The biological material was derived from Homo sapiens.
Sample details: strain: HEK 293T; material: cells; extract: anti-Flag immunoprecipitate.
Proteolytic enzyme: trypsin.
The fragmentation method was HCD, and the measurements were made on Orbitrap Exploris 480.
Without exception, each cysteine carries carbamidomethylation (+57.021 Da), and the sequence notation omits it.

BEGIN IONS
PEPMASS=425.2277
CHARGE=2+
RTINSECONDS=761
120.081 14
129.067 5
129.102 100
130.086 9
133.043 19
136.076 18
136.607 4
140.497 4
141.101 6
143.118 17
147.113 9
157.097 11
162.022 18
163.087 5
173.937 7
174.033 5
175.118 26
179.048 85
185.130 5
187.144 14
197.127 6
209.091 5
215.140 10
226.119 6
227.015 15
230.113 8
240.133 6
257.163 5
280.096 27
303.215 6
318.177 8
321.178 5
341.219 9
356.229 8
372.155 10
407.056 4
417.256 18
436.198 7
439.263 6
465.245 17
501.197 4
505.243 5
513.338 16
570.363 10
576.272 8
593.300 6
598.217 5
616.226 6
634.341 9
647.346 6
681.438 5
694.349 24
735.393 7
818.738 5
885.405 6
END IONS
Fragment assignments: 179.048 y1 +C, 280.096 y2 +T, 593.300 y5 +VTL, 257.163 b2 +KQ, 356.229 b3 +V, 570.363 b5 +TL, 240.133 b2-17, 439.263 b4-18, 133.043 immonium C(cam)
Proposed sequence: KQVTLTC
Posterior probability: 95%
PTMs: only the fixed ones; Elemental formula: C35H64N10O12S; Monoisotopic mass: 848.4426 Da; Backbone bonds with an ion: 4 of 6; Termini: one end was not made by the enzyme; Order taken from the database: K1-Q2, T4-L5